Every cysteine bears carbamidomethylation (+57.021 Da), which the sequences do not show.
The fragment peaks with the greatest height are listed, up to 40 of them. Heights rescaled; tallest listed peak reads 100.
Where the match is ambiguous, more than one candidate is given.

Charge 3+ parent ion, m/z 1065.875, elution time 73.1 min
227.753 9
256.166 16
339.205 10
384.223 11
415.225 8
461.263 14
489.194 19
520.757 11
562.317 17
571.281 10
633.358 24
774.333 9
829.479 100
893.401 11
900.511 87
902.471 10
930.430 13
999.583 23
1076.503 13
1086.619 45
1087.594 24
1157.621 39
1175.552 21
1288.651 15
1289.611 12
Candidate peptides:
#1 IAAAGLDDTTM(+15.99)VIVTNTGDYASVAPVATGSVAK	good, 90%
Calculated monoisotopic mass: 3194.6017 Da | Explained intensity: 69% | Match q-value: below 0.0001 | Protein: PTS system sucrose-specific EIIBCA component (SP_1722, A0A0H2UR65) | Precursor neutral mass: 3194.603 Da | Order not fixed by the main ion series: I1-A3, A4-G5, L6-M11, V14-A21, P25-V26, G29-K33
Ions assigned:
461.26 → y5+
562.32 → y6+
633.36 → y7+
829.48 → y9+
900.51 → y10+
999.58 → y11+
1086.62 → y12+
256.17 → b3+
384.22 → b5+
1076.50 → b11+
1175.55 → b12+
1288.65 → b13+
339.21 → int. APVA

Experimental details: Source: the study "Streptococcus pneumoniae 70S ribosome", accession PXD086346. Organism: Streptococcus pneumoniae TIGR4. Conditions of this sample: strain: TIGR4; material: purified 70S ribosome; genotype: wild type; extract: in-gel trypsin digest, three gel slices. Digestion of the proteins employed trypsin. Mass spectrometer: Q Exactive HF.